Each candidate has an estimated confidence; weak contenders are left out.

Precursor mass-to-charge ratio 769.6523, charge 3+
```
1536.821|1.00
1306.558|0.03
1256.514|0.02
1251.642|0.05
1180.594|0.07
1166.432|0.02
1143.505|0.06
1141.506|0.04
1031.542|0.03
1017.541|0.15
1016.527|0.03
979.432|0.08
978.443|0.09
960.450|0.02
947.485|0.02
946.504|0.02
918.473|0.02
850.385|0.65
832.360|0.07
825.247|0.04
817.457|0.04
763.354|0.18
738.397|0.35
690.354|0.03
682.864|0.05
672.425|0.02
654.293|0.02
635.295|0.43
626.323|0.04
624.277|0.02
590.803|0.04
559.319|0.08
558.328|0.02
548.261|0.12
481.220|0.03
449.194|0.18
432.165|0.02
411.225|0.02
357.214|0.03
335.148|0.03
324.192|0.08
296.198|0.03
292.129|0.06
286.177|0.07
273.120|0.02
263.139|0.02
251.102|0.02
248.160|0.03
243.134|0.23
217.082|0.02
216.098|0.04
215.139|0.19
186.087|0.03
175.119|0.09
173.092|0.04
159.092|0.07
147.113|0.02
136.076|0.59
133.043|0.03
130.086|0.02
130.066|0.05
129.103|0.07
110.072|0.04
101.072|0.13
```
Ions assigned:
- 175.119: y1 +R
- 335.148: y2 +C[Carbamidomethyl]
- 449.194: y3 +N
- 548.261: y4 +V
- 635.295: y5 +S
- 763.354: y6 +Q
- 850.385: y7 +S
- 978.443: y8 +Q
- 1141.506: y9 +Y
- 243.134: b2 +EL
- 432.165: y3-NH3
- 324.192: b3-H2O
- 411.225: b4-H2O
- 215.139: a2
- 216.098: int(QS)
- 217.082: int(TD)
- 292.129: int(YQ)
- 101.072: Imm-Q
- 133.043: Imm-C(cam)
- 136.076: Imm-Y
Assignment: ELVSC[Carbamidomethyl]SNC[Carbamidomethyl]TDYQSQSVNC[Carbamidomethyl]R
Match confidence: almost certain, 99%
Chemical formula: C89H143N29O37S3
Bonds covered: 10 of 18
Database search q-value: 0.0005
Source protein: serine--tRNA ligase (Tb11.02.5020, Q384V4)
Protein positions: 384-402

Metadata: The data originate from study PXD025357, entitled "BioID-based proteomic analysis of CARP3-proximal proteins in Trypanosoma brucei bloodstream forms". Sampled organism(s): Trypanosoma brucei. Experimental condition: material: cells; time: bloodstream form. Protease for the digest: trypsin. The mass spectrometer used for acquisition was Q Exactive. Multiply charged fragments may be listed at their singly charged m/z, since the data were charge-deconvoluted.